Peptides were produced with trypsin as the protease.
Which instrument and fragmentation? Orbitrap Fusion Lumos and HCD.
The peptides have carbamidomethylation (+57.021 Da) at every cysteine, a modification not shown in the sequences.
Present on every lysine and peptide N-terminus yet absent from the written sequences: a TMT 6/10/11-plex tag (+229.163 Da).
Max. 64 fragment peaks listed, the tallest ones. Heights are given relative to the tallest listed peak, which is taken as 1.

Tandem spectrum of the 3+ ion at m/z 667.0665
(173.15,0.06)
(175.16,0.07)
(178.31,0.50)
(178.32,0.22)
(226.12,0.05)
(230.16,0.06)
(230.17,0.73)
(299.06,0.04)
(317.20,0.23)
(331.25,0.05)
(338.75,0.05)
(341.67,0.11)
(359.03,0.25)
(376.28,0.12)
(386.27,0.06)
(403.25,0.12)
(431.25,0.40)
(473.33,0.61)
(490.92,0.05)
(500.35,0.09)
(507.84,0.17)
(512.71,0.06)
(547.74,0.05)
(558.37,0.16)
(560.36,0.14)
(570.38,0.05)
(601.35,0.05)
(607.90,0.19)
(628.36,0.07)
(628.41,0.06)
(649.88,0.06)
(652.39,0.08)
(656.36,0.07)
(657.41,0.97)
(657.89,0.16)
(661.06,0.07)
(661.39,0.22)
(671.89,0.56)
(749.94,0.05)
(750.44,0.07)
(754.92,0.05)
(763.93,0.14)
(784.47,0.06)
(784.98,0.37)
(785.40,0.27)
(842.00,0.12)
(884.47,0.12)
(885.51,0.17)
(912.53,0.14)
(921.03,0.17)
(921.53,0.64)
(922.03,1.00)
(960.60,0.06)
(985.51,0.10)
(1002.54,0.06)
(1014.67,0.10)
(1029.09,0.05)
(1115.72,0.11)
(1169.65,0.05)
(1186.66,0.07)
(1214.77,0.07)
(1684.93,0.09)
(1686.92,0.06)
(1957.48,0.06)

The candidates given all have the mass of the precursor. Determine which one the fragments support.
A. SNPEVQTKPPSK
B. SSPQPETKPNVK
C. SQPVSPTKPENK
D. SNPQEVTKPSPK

Selected: D, SNPQEVTKPSPK. Count the b and y ions that match: 14 for A, 3 for B, 3 for C and 19 for D.

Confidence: confident, 99%
Peaks accounted for: 226.12 (int. PQ), 230.17 (intact tag), 317.20 (b1), 376.28 (y1), 403.25 (a2), 431.25 (b2), 473.33 (y2), 507.84 (y5(2+)), 558.37 (y6(2+)), 560.36 (y3), 607.90 (y7(2+)), 628.36 (a4), 656.36 (b4), 657.41 (y4), 661.06 (parent-H2O(3+)), 661.39 (parent-NH3(3+)), 671.89 (b8(2+)), 754.92 (b10-H2O(2+)), 763.93 (b10(2+)), 784.98 (y10(2+)), 785.40 (b5), 842.00 (y11(2+)), 884.47 (b6), 985.51 (b7), 1014.67 (y5), 1115.72 (y6)